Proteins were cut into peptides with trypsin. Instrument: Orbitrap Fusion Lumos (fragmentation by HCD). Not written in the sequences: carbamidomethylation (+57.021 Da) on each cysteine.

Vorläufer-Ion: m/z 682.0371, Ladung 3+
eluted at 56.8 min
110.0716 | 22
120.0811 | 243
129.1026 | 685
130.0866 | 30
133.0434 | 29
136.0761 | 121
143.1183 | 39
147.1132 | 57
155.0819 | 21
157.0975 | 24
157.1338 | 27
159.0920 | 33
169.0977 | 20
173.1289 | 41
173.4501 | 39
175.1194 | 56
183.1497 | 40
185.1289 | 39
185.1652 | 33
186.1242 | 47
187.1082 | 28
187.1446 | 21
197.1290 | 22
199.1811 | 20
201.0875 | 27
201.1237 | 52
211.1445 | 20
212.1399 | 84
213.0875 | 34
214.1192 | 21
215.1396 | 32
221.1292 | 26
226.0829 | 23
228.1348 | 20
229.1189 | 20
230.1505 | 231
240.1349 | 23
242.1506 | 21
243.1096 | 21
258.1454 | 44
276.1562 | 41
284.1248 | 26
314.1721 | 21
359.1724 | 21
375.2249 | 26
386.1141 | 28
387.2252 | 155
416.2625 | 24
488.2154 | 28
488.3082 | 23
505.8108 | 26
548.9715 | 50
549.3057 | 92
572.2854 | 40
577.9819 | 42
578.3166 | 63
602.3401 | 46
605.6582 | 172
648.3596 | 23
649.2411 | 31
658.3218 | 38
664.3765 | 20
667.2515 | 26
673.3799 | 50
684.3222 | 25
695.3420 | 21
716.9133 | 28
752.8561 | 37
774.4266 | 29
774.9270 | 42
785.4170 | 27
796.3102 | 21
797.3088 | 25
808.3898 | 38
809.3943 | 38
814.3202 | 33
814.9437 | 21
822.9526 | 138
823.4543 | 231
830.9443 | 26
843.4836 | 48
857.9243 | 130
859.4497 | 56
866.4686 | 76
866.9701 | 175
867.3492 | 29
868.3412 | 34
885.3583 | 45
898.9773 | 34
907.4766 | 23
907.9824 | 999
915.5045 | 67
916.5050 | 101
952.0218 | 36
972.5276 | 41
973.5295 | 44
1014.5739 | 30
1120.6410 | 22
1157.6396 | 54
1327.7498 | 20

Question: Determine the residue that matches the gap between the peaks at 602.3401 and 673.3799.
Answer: The gap is 71.0398, which matches alanine (A), residue mass 71.0371.

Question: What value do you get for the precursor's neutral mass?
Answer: Result 2043.089 Da; calc: (m/z − 1.00728) × 3.

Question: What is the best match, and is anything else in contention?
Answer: TKPGGFEGIGKEGLAWLQR
Match confidence: confident, 99%
Lower-ranked matches: none

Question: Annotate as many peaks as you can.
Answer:
y17^2	907.9824
imm F	120.0811
b2	230.1505
y17^3	605.6582
b2-H2O	212.1399
y16^2	859.4497
y1	175.1194
y10	1157.6396
y5	673.3799
y7	843.4836
y4	602.3401
y8 iso1	973.5295
y8	972.5276
y17-H2O^2	898.9773
imm W	159.0920
PGGFE internal	488.2154
b5^2	221.1292
y15^2	830.9443
y3	416.2625
y18^3	648.3596
PGGF internal	359.1724
GLA internal	242.1506
GIG internal	228.1348
y12	1327.7498
y12^2	664.3765